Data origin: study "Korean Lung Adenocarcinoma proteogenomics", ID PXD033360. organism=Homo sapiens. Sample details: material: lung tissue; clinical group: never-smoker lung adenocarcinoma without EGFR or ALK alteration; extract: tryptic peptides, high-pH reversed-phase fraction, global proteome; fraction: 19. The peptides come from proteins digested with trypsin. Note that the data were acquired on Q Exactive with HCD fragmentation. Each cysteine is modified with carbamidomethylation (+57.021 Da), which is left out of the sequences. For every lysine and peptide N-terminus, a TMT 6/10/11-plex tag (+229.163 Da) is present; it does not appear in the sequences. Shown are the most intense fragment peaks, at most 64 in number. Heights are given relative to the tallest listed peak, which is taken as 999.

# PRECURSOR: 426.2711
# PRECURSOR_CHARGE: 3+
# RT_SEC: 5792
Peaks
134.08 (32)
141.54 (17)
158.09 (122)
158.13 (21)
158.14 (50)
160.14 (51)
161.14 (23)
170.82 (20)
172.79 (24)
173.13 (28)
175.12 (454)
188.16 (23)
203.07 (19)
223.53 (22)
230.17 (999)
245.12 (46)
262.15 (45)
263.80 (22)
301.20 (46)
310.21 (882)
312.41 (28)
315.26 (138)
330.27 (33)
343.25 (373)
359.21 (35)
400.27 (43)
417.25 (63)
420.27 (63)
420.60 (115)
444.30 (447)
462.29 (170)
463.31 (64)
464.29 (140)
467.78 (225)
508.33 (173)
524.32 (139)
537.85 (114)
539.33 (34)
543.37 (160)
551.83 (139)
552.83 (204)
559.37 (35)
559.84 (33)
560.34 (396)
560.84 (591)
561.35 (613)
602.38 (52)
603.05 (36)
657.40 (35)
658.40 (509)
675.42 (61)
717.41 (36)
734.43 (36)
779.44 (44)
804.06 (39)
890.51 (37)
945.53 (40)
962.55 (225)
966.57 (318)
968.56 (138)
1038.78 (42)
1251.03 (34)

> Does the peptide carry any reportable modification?
No.

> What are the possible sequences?
LTVDKSR, probability 99%

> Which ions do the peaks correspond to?
ion	m/z
y1 +R	175.12
y2 +S	262.15
y3++ +K	310.21
y4 +D	734.43
y5++ +V	417.25
y6++ +T	467.78
b1 +L	343.25
b2 +T	444.30
b3 +V	543.37
b4 +D	658.40
b5++ +K	508.33
y1-NH3	158.09
y2-NH3	245.12
y3-NH3	602.38
y3-H2O++	301.20
y4-NH3	717.41
y4-NH3++	359.21
a1	315.26
parent-H2O+++	420.27
tag ion	230.17

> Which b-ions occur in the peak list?
b1, b2, b3, b4 and b5.